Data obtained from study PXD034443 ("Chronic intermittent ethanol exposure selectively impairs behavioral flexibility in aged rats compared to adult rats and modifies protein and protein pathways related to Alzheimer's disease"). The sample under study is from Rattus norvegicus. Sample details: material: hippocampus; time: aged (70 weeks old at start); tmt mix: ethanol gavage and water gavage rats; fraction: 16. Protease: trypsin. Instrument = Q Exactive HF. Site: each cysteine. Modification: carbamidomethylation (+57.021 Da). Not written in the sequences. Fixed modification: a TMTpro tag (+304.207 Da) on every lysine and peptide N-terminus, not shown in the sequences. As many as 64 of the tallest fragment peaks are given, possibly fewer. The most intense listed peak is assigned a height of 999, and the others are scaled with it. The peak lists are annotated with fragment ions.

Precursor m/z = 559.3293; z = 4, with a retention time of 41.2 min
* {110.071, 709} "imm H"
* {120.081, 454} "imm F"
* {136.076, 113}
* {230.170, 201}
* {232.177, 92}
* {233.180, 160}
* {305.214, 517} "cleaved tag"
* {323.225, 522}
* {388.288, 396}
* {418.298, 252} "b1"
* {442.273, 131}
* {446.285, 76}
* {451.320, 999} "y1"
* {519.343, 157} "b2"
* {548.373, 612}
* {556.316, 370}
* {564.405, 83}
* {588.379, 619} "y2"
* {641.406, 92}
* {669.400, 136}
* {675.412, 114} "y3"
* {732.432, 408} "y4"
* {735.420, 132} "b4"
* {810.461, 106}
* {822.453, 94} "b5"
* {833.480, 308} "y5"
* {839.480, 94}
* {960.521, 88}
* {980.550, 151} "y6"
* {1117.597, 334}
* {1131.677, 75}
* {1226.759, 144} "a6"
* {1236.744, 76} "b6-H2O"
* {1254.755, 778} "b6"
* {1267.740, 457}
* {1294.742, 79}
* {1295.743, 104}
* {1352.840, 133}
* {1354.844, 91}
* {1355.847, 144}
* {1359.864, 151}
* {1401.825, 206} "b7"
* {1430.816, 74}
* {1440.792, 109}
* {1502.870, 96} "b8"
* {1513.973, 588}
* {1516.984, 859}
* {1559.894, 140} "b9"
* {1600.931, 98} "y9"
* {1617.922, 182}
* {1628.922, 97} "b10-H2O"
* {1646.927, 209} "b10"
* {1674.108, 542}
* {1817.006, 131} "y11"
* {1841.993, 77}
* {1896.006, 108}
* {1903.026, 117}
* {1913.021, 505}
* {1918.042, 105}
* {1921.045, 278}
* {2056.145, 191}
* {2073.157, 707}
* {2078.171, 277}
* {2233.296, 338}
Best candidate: LTDTSKFTGSHK
Posterior probability: 99%
Monoisotopic mass: 2233.2888 Da; Error: -0.3 ppm; Matched intensity: 41%; Cleavages seen: 11 of 11; From protein: Tubulin polymerization-promoting protein (Tppp, D3ZQL7); Location: 165-176; Stretches of unproven order: none